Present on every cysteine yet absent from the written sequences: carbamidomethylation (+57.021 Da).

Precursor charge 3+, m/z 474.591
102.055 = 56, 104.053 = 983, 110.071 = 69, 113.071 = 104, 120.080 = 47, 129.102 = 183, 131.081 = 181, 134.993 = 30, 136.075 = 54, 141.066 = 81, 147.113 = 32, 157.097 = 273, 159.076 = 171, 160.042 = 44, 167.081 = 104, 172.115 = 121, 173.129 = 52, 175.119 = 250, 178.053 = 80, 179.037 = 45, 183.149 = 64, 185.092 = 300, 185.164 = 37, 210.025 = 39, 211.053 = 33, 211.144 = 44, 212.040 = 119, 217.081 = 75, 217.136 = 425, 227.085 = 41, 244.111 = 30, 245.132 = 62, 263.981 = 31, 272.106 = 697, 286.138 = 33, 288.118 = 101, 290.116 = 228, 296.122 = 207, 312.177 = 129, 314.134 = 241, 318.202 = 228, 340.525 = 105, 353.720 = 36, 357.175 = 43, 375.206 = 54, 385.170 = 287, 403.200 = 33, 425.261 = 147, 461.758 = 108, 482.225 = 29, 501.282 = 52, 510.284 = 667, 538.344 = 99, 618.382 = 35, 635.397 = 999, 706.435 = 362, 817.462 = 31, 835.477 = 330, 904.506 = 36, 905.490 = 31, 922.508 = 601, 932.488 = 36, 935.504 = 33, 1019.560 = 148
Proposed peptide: GTMIPSEAPLLHR
Conf.: 99%
Intensity explained: 87%
Source protein: Large ribosomal subunit protein uL24m (MRPL24, Q96A35)
Residues: 106-118
Organism: Homo sapiens
Measured neutral mass: 1420.751 Da
Residues the ladder does not order: G1-T2
Peak annotations: y5 = 635.397 | immonium M = 104.053 | b3-H2O = 272.106 | y9++ = 510.284 | y8 = 922.508 | internal MI-CO = 217.136 | y6 = 706.435 | y7 = 835.477 | internal PS = 185.092 | internal PSEA = 385.170 | internal PS-CO = 157.097 | y1 = 175.119 | internal PSE = 314.134 | b3 = 290.116 | y5++ = 318.202 | internal PSE-H2O = 296.122 | a2 = 131.081 | b2 = 159.076 | y9 = 1019.560 | y3 = 425.261 | y2 = 312.177 | y8++ = 461.758 | internal PS-H2O = 167.081 | internal SEA = 288.118 | y4 = 538.344 | b2-H2O = 141.066 | internal SE = 217.081 | immonium H = 110.071 | internal IP-CO = 183.149 | internal MI = 245.132 | immonium E = 102.055 | a4 = 375.206 | y9-H2O++ = 501.282 | internal IP = 211.144 | y8-H2O = 904.506 | y6++ = 353.720 | b4 = 403.200 | y8-NH3 = 905.490 | y7-H2O = 817.462 | internal PSEAP = 482.225

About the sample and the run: Organisms in this study: Homo sapiens and Mus musculus. The digesting enzyme was trypsin. Acquisition instrument: Q Exactive.